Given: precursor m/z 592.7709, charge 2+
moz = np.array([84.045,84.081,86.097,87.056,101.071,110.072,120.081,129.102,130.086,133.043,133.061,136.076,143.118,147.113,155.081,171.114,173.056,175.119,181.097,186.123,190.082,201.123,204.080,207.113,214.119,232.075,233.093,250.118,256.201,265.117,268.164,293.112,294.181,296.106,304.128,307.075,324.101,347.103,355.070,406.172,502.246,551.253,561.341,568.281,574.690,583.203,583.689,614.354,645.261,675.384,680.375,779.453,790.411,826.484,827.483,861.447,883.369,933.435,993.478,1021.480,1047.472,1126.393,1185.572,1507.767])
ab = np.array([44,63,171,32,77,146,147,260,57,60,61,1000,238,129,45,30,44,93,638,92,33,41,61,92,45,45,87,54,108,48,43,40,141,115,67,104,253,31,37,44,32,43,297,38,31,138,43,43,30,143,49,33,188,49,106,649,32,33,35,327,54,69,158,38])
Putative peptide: YC[Carbamidomethyl]ADNPGLFK (0.99)
Modifications: carbamidomethylation on C2 | Chemical formula: C53H77N13O16S | Bond coverage: 7 of 9 | Order taken from the database: P6-L8
Annotated peaks: 147.113 (y1 +K), 294.181 (y2 +F), 561.341 (y5 +PGL), 675.384 (y6 +N), 790.411 (y7 +D), 861.447 (y8 +A), 1021.480 (y9 +C[Carbamidomethyl]), 324.101 (b2 +YC[Carbamidomethyl]), 129.102 (y1-H2O), 130.086 (y1-NH3), 296.106 (a2), 143.118 (internal-GL-CO), 155.081 (internal-PG), 171.114 (internal-GL), 204.080 (internal-C[Carbamidomethyl]A-CO), 232.075 (internal-C[Carbamidomethyl]A), 268.164 (internal-PGL), 347.103 (internal-C[Carbamidomethyl]AD), 84.081 (imm(K-NH3)), 86.097 (imm(L/I)), 87.056 (imm(N)), 120.081 (imm(F)), 133.043 (imm(C(cam))), 136.076 (imm(Y))

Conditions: The sample comes from Arabidopsis thaliana. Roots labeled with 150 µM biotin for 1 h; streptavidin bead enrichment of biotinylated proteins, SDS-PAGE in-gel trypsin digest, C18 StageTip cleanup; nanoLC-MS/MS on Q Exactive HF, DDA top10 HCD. Sample details: strain: Col-0; material: root; treatment: biotin 150 µM, 1 h; extract: streptavidin pull-down of biotinylated proteins. The peptides result from digestion with trypsin. For these measurements the instrument was Q Exactive HF. Processing: isotope clusters collapsed and converted to charge 1; other peaks left as measured.